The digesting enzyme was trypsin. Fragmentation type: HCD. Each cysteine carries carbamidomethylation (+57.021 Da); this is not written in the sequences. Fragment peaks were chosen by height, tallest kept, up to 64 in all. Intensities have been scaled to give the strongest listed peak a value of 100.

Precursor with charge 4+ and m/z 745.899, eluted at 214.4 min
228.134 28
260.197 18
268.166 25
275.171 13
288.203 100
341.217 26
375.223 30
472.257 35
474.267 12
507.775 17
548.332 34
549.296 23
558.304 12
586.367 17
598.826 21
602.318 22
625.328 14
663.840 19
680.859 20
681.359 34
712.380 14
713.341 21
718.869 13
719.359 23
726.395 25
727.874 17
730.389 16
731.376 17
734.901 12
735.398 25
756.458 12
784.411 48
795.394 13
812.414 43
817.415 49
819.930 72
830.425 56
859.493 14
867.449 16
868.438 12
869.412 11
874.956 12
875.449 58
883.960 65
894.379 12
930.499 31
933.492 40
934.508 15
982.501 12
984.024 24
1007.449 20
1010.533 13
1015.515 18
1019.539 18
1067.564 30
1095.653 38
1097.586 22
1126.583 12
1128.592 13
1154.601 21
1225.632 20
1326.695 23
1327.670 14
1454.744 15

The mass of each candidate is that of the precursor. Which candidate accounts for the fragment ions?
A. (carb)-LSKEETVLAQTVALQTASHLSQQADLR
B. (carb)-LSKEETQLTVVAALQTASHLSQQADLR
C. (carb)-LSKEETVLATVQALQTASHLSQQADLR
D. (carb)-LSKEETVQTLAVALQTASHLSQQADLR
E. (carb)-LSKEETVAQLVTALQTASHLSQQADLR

Select C ((carb)-LSKEETVLATVQALQTASHLSQQADLR).

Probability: 99%
Fragment assignments: 288.203 is y2, 819.930 is y15^2, 883.960 is y16^2, 875.449 is y16-NH3^2, 830.425 is b7, 817.415 is y7, 784.411 is y14^2, 812.414 is b7-H2O, 933.492 is y17^2, 472.257 is b8^2, 930.499 is y8, 1067.564 is y9, 228.134 is int(VQ), 984.024 is y18^2, 719.359 is y13-NH3^2, 549.296 is b10-H2O^2, 1326.695 is y12, 1097.586 is b10-H2O, 602.318 is y5, 1154.601 is y10, 598.826 is b11-H2O^2, 713.341 is b6-H2O, 1225.632 is y11, 663.840 is y12^2, 1019.539 is y19^2, 507.775 is b9^2, 727.874 is y13^2, 730.389 is y6, 1454.744 is y13, 712.380 is y6-H2O, 1010.533 is y19-H2O^2, 718.869 is y13-H2O^2, 474.267 is y4, 558.304 is b10^2, 874.956 is y16-H2O^2